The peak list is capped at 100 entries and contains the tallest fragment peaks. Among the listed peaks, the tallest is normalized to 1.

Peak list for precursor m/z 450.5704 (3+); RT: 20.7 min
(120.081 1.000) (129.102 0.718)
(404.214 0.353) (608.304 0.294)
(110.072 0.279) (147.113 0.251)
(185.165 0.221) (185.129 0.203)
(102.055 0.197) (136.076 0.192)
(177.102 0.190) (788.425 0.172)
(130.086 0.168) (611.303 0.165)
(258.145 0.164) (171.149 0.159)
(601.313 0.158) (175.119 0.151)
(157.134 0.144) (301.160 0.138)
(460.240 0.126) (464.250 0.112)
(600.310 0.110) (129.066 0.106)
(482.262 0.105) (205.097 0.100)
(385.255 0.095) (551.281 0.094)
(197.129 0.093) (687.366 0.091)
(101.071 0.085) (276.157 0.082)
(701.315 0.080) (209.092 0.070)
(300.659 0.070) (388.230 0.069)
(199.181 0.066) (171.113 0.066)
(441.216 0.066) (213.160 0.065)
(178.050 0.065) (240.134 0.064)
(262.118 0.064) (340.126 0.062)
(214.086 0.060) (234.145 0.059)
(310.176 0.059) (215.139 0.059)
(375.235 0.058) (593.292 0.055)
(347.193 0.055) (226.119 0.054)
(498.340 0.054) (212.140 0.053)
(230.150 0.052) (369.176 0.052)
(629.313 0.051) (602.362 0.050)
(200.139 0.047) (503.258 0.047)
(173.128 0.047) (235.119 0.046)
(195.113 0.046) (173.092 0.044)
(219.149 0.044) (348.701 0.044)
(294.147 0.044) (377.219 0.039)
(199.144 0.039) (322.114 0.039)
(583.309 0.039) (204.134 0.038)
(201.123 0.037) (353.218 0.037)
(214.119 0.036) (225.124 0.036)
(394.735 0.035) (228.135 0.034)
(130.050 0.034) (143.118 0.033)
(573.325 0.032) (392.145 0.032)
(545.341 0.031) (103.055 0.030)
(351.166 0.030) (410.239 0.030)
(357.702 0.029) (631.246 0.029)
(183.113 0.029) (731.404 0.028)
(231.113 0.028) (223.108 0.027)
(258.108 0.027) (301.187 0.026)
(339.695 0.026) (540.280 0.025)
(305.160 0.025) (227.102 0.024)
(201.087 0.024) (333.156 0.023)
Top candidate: ELKEEIGFGAEK
Conf.: 0.99
Formula: C60H96N14O21
Calculated monoisotopic mass: 1348.6874 Da
Mass error: +1.4 ppm
Bond coverage: 7 of 11
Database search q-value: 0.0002
Protein's organism: Aliivibrio salmonicida
Measured neutral mass: 1348.689 Da
Stretches of unproven order: E1-E5
Ion assignments:
| m/z | ion |
|---|---|
| 102.06 | a1 |
| 120.08 | immonium F |
| 129.10 | y1-H2O |
| 130.09 | y1-NH3 |
| 147.11 | y1 |
| 215.14 | a2 |
| 225.12 | b2-H2O |
| 258.11 | GAE internal |
| 258.15 | y2-H2O |
| 262.12 | GFG internal |
| 276.16 | y2 |
| 333.16 | GFGA internal |
| 347.19 | y3 |
| 353.22 | b3-H2O |
| 404.21 | y4 |
| 482.26 | b4-H2O |
| 551.28 | y5 |
| 593.29 | b11-H2O++ |
| 608.30 | y6 |
| 611.30 | b5-H2O |
| 629.31 | b5 |

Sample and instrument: In terms of species, the sample is from Aliivibrio salmonicida LFI1238. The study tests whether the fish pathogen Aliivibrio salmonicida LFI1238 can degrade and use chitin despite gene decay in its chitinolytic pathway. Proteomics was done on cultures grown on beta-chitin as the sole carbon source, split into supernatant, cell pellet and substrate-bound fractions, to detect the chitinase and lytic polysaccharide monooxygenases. Conditions of this sample: strain: LFI1238; medium: minimal medium with 1% beta-chitin as sole carbon source; time: mid-exponential phase. Enzyme used for proteolysis: trypsin. Instrument: Q Exactive (fragmentation by HCD).